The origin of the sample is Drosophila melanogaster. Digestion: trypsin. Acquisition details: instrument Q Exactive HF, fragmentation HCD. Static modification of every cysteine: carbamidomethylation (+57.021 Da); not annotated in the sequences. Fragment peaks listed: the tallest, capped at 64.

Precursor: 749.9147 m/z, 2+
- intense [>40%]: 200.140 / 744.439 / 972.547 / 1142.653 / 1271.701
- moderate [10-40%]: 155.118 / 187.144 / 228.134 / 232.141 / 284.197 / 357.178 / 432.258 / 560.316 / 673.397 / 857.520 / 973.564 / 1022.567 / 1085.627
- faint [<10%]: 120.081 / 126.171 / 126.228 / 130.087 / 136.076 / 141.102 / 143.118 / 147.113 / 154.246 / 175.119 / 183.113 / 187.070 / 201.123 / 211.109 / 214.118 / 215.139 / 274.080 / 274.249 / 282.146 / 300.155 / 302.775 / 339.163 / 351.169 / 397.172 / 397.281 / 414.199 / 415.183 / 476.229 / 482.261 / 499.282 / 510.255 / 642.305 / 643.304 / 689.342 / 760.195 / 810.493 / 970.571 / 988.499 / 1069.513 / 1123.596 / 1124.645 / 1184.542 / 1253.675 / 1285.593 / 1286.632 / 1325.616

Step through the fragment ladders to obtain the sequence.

Neutral mass 1497.815 Da (precursor m/z 749.9147, 2+).

y-ion ladder, read starting at the C-terminus, from H2O plus a proton (19.018):
y1 175.119: +156.101 = R
y2 232.141: +57.022 = G
y4 432.258: +200.117 = a gap that fits L/I + S, or T + V (order open)
y5 560.316: +128.058 = Q
y6 673.397: +113.081 = L/I
y7 744.439: +71.042 = A
y8 857.520: +113.081 = L/I
y9 972.547: +115.027 = D
y10 1085.627: +113.080 = L/I
y11 1142.653: +57.026 = G
y12 1271.701: +129.048 = E
Going from the last y ion to the whole peptide (MH+): 227.12 = a gap that fits A + R, or L/I + N, or Q + V (order open)

We read the b series from the N-terminus, starting from a proton (1.007):
b2 228.134: +227.127 = a gap that fits A + R, or L/I + N, or Q + V (order open)
b3 357.178: +129.044 = E
b4 414.199: +57.021 = G
b6 642.305: +228.106 = a gap that fits D + L/I, or E + V, or M + P (order open)

Result: <227.127>EGLDLALQ<200.117>GR, incomplete where a mass is shown. Any L could be I.

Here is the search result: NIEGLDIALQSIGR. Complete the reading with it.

227.127 Da is NI, whose residues add up to 227.127.
200.117 Da is SI, whose residues add up to 200.116.
Peptide mass: 1497.815 Da (calculated).

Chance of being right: 99%
Annotation: y1 175.119, int SI-H2O 183.113, int EG 187.070, a2 200.140, int SI 201.123, b2-NH3 211.109, b2 228.134, y2 232.141, int IEG-H2O 282.146, int IEG 300.155, b3-H2O 339.163, b3 357.178, b4-NH3 397.172, b4 414.199, int EGLD 415.183, y4 432.258, b5-NH3 510.255, y5 560.316, b6 642.305, y6 673.397, y7 744.439, y8 857.520, y9 972.547, y10 1085.627, y11-H2O 1124.645, y11 1142.653, y12-H2O 1253.675, y12 1271.701
Another precursor seems to contribute: GIILIGEIGGVAEEK (2+), giving y1 147.113, b3 284.197, b4 397.281, y7 689.342, y10 988.499